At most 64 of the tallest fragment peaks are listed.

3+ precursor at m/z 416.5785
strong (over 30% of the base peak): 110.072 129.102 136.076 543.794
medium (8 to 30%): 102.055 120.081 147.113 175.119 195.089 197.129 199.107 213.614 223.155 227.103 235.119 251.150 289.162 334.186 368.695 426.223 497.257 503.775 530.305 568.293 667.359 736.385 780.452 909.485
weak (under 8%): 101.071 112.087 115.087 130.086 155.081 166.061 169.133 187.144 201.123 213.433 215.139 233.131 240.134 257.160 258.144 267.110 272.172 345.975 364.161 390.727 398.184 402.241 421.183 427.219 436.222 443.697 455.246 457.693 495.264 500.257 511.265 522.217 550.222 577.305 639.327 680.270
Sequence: IKPELHQNLR [99%]
Mods: none
Calculated monoisotopic mass: 1246.7146 Da
Precursor error: -0.7 ppm
Bond coverage: 7 of 9
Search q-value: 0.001
From protein: V-type proton ATPase subunit G (DPMN_153134, A0A9D4FIW9)
Neutral mass: 1246.714 Da
Peptide ends: one end was not made by the enzyme
What each peak is: 175.119 (y1 +R), 402.241 (y3 +NL), 530.305 (y4 +Q), 667.359 (y5 +H), 334.186 (y5^2), 780.452 (y6 +L), 390.727 (y6^2), 909.485 (y7 +E), 455.246 (y7^2), 503.775 (y8^2 +P), 495.264 (y8-17^2), 101.071 (imm. Q), 102.055 (imm. E), 110.072 (imm. H), 112.087 (imm. R-17)

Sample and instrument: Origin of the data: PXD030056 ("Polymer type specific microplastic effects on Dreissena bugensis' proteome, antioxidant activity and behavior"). Species of origin: Dreissena rostriformis bugensis. Recorded for this sample: material: digestive gland. Proteins were digested with trypsin. Instrument: Q Exactive HF-X.